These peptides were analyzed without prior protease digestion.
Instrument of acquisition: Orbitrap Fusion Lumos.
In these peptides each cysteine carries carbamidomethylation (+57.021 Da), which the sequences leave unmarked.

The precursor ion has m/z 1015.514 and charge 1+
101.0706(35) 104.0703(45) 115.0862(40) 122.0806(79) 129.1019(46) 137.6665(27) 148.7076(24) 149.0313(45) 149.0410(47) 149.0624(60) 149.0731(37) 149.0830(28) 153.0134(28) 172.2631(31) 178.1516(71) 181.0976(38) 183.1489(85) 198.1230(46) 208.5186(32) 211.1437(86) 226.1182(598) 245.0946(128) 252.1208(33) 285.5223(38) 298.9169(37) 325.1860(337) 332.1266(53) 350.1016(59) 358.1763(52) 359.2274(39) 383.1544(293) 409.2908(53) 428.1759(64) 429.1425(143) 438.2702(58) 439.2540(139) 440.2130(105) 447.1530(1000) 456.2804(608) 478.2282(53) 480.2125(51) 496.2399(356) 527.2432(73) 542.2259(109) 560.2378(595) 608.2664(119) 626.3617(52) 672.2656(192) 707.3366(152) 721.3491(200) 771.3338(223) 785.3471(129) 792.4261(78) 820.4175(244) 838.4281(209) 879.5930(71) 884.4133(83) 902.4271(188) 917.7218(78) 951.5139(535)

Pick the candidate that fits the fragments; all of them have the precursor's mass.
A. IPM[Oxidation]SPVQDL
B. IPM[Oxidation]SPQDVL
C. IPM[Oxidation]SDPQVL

Candidate C: IPM[Oxidation]SDPQVL. b and y ions matched: 4 for A, 5 for B and 8 for C.

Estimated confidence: 99%
Peaks accounted for:
m/z 101.0706: immonium Q
m/z 183.1489: a2+
m/z 211.1437: b2+
m/z 325.1860: int(PQV)
m/z 332.1266: int(PM[Oxidation]S)
m/z 350.1016: int(M[Oxidation]SD)
m/z 358.1763: b3+
m/z 359.2274: y3+
m/z 428.1759: int(SDPQ)
m/z 438.2702: y4-H2O+
m/z 439.2540: y4-NH3+
m/z 440.2130: int(DPQV)
m/z 447.1530: int(PM[Oxidation]SD)
m/z 456.2804: y4+
m/z 496.2399: b5-CH4SO+
m/z 542.2259: b5-H2O+
m/z 560.2378: b5+
m/z 672.2656: int(PM[Oxidation]SDPQ)
m/z 721.3491: b7-CH4SO+
m/z 785.3471: b7+
m/z 820.4175: b8-CH4SO+
m/z 838.4281: y8-CH4SO+
m/z 884.4133: b8+
m/z 902.4271: y8+
m/z 951.5139: prec-CH4SO+